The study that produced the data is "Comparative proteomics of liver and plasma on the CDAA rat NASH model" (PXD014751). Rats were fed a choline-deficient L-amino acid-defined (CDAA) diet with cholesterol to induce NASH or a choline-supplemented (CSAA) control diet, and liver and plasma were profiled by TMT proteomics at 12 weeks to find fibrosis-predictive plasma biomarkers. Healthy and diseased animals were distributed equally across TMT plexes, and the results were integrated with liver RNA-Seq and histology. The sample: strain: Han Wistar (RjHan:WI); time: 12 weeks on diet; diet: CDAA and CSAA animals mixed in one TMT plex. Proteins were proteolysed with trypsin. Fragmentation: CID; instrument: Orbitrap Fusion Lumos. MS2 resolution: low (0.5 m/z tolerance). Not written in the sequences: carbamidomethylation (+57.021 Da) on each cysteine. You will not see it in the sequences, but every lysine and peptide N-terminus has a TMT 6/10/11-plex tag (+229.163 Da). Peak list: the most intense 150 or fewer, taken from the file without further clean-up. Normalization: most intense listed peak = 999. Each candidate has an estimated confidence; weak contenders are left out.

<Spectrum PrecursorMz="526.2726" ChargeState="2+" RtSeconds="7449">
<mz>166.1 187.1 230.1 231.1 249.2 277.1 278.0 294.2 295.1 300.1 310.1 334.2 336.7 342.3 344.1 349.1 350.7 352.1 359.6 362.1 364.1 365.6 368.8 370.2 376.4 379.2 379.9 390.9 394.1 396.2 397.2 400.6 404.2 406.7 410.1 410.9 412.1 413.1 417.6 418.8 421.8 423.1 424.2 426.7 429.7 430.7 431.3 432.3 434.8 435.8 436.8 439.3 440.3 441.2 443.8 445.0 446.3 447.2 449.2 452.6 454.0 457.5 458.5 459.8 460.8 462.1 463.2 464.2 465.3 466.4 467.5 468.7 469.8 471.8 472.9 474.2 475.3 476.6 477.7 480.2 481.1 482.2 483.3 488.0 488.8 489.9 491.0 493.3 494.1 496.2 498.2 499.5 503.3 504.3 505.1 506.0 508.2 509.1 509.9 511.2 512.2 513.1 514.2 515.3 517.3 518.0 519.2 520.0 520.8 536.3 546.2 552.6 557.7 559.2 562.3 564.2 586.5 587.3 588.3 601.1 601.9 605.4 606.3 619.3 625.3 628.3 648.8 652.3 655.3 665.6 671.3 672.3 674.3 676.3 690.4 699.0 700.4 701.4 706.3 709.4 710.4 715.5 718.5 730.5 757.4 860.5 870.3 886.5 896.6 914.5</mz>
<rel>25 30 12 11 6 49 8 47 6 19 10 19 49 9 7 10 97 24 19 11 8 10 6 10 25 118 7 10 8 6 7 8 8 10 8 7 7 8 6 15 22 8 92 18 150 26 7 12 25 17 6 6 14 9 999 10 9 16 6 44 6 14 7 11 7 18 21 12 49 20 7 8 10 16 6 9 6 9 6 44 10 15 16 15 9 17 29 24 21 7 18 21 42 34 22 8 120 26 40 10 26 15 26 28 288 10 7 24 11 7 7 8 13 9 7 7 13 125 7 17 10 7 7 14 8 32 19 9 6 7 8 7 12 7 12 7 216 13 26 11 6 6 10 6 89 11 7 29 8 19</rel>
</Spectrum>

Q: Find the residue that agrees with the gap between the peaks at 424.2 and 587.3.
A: A difference of 163.1 is observed; it matches tyrosine (Y), residue mass 163.1.

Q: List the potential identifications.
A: HGYIGEF
Probability correct: 95%

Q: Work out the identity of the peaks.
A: y_1+ 166.1 | y_2-H2O+ 277.1 | b_4++ 350.7 | y_3+ 352.1 | b_5++ 379.2 | b_2+ 424.2 | b_6++ 443.8 | y_4+ 465.3 | y_4+ M+1 466.4 | precursor-H2O++ 517.3 | b_3+ 587.3 | b_3+ M+1 588.3 | y_5+ 628.3 | b_4+ 700.4 | b_4+ M+1 701.4 | b_5+ 757.4 | b_6+ 886.5

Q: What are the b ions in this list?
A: b2, b3, b4, b5 and b6.

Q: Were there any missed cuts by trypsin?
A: No.

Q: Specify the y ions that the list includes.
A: y1, y3, y4 and y5.

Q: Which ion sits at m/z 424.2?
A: Ion: b_2+. m/z: 424.2. Corresponds to the first 2 residues (HG), charge 1+.